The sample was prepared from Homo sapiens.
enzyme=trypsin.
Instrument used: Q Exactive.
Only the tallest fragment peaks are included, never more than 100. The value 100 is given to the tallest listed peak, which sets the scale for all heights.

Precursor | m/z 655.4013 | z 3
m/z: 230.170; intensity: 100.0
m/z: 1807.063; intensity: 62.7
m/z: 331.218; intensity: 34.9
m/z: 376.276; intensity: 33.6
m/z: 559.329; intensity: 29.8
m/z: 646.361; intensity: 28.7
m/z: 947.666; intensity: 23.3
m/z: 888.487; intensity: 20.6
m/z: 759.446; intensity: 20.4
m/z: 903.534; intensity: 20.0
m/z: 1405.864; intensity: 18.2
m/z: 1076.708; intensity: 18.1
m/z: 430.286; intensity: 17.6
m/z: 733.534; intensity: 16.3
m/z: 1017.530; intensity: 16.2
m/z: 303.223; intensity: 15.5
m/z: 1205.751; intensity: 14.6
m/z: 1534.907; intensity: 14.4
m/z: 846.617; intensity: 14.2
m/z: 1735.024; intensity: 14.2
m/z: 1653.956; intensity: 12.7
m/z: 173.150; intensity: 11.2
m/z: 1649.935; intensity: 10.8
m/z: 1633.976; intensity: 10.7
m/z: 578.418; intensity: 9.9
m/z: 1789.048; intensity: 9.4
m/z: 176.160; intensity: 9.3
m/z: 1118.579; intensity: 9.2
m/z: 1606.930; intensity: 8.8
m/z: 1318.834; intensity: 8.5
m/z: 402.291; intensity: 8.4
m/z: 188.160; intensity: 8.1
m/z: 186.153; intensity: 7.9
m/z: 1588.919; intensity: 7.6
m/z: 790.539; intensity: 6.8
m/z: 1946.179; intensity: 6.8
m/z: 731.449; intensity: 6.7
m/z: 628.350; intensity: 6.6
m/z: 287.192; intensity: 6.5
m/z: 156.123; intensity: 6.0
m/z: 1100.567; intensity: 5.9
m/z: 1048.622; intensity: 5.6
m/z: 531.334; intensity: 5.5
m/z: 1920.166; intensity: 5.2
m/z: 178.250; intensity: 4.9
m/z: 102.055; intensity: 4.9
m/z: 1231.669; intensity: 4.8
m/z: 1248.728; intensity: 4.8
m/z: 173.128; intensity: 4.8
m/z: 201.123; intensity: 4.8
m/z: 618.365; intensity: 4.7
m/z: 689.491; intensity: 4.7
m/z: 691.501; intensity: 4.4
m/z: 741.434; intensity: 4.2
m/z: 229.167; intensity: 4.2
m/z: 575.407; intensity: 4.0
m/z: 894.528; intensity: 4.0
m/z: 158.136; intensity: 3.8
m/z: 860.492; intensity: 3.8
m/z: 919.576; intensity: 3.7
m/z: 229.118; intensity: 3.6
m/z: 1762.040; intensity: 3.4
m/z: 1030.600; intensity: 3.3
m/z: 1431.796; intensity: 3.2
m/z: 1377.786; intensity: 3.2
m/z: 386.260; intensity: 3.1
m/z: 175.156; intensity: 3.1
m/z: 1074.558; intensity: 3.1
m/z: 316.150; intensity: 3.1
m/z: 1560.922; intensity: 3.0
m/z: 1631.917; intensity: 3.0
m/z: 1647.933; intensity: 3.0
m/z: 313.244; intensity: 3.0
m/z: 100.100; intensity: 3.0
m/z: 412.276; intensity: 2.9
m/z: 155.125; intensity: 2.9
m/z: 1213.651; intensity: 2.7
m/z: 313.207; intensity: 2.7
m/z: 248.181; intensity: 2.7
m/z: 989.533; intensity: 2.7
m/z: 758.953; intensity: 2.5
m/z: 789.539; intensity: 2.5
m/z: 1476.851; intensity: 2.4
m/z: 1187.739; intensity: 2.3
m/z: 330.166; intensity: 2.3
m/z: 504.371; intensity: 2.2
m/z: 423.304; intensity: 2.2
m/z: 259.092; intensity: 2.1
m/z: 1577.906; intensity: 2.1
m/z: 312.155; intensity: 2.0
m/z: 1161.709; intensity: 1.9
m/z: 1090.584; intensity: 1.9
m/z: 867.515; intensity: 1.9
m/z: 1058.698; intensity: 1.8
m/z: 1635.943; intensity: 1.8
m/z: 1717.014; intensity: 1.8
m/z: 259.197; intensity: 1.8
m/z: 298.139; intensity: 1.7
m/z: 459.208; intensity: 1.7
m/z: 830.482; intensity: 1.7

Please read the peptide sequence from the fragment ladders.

Precursor record: m/z 655.4013 | charge 3+ | neutral mass 1963.182 Da.

From the C-terminus, the y series, with water plus one proton (19.018) as its origin:
y1 376.276: +357.258 = K(+229.16)
y2 733.534: +357.258 = K(+229.16)
y3 846.617: +113.083 = L/I
y4 947.666: +101.049 = T
y5 1076.708: +129.042 = E
y6 1205.751: +129.043 = E
y7 1318.834: +113.083 = L/I
y8 1405.864: +87.030 = S
y9 1534.907: +129.043 = E
y10 1633.976: +99.069 = V
Last y ion to whole peptide (MH+): 330.21 = T with the terminal +229.16

Take a proton (1.007) as the start and read the b series from the N-terminus:
b1 331.218: +330.211 = T with the terminal +229.16
b2 430.286: +99.068 = V
b3 559.329: +129.043 = E
b4 646.361: +87.032 = S
b5 759.446: +113.085 = L/I
b6 888.487: +129.041 = E
b7 1017.530: +129.043 = E
b8 1118.579: +101.049 = T
b9 1231.669: +113.090 = L/I
b10 1588.919: +357.250 = K(+229.16)
Difference between MH+ less water and the last b ion: 357.26 = K(+229.16)

The match is the peptide [TMT6plex]-TVESLEETLK[TMT6plex]K[TMT6plex]. Its calculated mass is 1963.181 Da. The mass differences alone cannot distinguish L from I.

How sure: 0.99
Fragment annotation:
102.055  E immonium
173.128  internal-SL-CO
201.123  internal-SL
229.118  internal-VE
230.170  intact tag
259.092  internal-EE
298.139  internal-VES-H2O
303.223  a1
312.155  internal-ESL-H2O
316.150  internal-VES
330.166  internal-ESL
331.218  b1
376.276  y1
402.291  a2
412.276  b2-H2O
430.286  b2
459.208  internal-ESLE
531.334  a3
559.329  b3
618.365  a4
628.350  b4-H2O
646.361  b4
731.449  a5
733.534  y2
741.434  b5-H2O
758.953  y9-H2O++
759.446  b5
846.617  y3
860.492  a6
888.487  b6
947.666  y4
989.533  a7
1017.530  b7
1058.698  y5-H2O
1076.708  y5
1090.584  a8
1100.567  b8-H2O
1118.579  b8
1187.739  y6-H2O
1205.751  y6
1213.651  b9-H2O
1231.669  b9
1318.834  y7
1405.864  y8
1534.907  y9
1560.922  a10
1588.919  b10
1633.976  y10